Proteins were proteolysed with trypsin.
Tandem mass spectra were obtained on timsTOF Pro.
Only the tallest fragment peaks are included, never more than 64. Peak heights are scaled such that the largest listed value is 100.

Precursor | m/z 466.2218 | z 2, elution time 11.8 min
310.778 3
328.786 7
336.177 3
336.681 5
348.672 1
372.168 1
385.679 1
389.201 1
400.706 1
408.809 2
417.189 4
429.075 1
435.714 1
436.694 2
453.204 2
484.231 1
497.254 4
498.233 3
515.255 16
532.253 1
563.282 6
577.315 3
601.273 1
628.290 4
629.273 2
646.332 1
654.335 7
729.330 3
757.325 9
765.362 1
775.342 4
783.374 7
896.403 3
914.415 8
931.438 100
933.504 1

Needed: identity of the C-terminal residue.
Arginine (R)

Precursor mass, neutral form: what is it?
M = (m/z − 1.00728) × 2 = 930.429 Da.

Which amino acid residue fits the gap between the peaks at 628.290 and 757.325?
Between the peaks lies a gap of 129.035, matching glutamate (E), for which the residue mass is 129.043.

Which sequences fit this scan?
MERPNER (98%)

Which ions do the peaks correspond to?
y5++	336.18
a3	389.20
y6++	400.71
b3	417.19
y4-H2O	497.25
y4-NH3	498.23
y4	515.26
b5	628.29
y5-NH3	654.34
a6	729.33
b6	757.33
y6-NH3	783.37
p	931.44

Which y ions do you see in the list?
y4, y5 and y6.

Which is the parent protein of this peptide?
LysR-family transcriptional regulator (CCNA_01174, A0A0H3C7A7), residues 1 to 7.

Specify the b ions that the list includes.
b3, b5 and b6.